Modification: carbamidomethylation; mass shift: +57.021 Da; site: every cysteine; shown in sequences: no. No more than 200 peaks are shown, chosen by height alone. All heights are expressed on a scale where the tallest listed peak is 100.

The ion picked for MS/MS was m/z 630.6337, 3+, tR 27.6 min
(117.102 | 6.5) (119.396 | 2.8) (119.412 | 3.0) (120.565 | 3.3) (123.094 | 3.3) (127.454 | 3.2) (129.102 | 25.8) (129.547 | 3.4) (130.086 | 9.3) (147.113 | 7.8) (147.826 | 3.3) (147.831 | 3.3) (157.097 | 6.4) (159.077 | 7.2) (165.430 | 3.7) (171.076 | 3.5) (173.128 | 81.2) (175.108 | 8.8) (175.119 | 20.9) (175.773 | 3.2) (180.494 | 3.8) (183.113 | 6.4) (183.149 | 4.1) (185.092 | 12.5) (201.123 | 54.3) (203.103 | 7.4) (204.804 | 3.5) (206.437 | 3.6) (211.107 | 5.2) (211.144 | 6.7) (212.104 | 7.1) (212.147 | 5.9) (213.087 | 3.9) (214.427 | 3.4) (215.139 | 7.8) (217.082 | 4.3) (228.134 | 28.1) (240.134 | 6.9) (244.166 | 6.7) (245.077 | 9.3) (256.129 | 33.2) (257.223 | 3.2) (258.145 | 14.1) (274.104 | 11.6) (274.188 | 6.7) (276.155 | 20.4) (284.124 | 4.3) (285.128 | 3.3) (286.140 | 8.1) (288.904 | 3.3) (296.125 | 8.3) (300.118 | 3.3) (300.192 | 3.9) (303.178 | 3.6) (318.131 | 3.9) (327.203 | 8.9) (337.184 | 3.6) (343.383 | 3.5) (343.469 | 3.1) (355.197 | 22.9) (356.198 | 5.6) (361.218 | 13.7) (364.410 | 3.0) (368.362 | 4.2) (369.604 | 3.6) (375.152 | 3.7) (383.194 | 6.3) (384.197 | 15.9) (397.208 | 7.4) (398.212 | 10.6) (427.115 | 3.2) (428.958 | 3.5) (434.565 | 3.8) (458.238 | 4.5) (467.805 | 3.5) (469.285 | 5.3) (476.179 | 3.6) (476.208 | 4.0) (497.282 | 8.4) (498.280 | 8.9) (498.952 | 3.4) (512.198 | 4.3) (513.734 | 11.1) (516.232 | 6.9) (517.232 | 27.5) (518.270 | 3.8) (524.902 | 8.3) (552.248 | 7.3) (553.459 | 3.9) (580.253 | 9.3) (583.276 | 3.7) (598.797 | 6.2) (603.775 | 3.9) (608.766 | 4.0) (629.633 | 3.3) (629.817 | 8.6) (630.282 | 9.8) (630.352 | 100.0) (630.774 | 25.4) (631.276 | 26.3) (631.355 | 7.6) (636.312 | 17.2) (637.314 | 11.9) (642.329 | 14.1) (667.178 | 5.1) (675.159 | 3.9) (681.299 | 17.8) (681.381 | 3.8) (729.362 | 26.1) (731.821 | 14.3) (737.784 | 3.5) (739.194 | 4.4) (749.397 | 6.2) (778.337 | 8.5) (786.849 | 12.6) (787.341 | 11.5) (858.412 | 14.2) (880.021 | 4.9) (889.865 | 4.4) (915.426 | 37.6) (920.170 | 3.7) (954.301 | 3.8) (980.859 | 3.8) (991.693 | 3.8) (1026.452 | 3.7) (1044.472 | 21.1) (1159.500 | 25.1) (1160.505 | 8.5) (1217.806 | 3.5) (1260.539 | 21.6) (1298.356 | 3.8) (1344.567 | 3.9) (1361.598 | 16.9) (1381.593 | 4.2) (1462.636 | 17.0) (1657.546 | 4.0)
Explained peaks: 173.128 is a2, 175.108 is int. TT-CO, 175.119 is y1, 183.113 is b2-H2O, 185.092 is int. TT-H2O, 201.123 is b2, 203.103 is int. TT, 217.082 is int. TD, 228.134 is int. VQ, 245.077 is int. DE, 274.104 is int. GES, 274.188 is y2, 300.118 is int. TTD-H2O, 300.192 is b3, 318.131 is int. TTD, 327.203 is int. VVQ, 361.218 is y3, 498.280 is y4, 513.734 is y10-H2O^2, 580.253 is y11^2, 642.329 is y6, 681.299 is y13^2, 729.362 is y7, 731.821 is y14^2, 786.849 is y15-H2O^2, 787.341 is y15-NH3^2, 858.412 is y8, 915.426 is y9, 1026.452 is y10-H2O, 1044.472 is y10, 1159.500 is y11, 1160.505 is y11 isotope, 1260.539 is y12, 1344.567 is y13-NH3, 1361.598 is y13, 1462.636 is y14
Sequences that fit:
- TVVQTTTDEGESGSHSVR: very high, 99%
Modifications: none
Chemical formula: C75H124N24O33
Calculated monoisotopic mass: 1888.8763 Da
Matched intensity: 43%
Measured neutral mass: 1888.879 Da
Order taken from the database: T1-V2, G13-S14

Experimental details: The sample comes from Homo sapiens. The sample: clinical group: histologically normal; time: adult; material: frontal cortex; extract: basic reversed-phase peptide fractionation; method: basic reversed-phase fractionation, LTQ Orbitrap Elite; fraction: 04. Ion dissociation was performed by HCD.